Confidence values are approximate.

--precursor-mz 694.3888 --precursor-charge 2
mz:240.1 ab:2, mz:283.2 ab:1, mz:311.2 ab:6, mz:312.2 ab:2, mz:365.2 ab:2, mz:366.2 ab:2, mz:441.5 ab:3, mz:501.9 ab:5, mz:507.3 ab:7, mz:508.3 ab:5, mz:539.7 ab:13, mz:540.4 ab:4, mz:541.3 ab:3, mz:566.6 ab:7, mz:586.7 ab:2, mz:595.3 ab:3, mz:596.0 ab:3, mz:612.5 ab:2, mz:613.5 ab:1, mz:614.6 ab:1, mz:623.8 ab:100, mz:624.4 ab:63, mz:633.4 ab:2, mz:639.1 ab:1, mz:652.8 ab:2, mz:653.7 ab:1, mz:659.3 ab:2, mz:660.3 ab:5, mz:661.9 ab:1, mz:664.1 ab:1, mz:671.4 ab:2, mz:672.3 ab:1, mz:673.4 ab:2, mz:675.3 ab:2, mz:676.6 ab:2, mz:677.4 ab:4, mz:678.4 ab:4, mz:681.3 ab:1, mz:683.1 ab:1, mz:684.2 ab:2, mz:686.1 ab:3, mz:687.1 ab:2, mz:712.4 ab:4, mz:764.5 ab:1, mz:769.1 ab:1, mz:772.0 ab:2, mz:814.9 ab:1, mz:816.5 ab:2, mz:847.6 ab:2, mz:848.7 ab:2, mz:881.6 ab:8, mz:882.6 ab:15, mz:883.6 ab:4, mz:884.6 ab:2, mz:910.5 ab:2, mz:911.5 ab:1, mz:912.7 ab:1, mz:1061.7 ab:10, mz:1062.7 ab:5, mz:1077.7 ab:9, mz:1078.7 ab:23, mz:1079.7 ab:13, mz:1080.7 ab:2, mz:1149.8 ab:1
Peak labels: {"y5+": 541.3, "y9+": 881.6, "y9++": 441.5, "y11+": 1077.7, "y11++": 539.7, "y13++": 623.8, "b4+": 311.2, "b6+": 507.3, "y6-NH3+": 595.3}
Sequence: AAPAPVPATAPTPAR - secure, 99%
Monoisotopic mass: 1386.7619 Da | Cleavages seen: 4 of 14 | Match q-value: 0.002 | Protein's organism: Chlamydomonas reinhardtii

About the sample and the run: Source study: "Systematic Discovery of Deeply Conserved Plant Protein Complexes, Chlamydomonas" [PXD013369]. In terms of species, the sample is from Chlamydomonas reinhardtii. Protein cleavage by trypsin. Expect fragment mass errors of up to 0.5 m/z.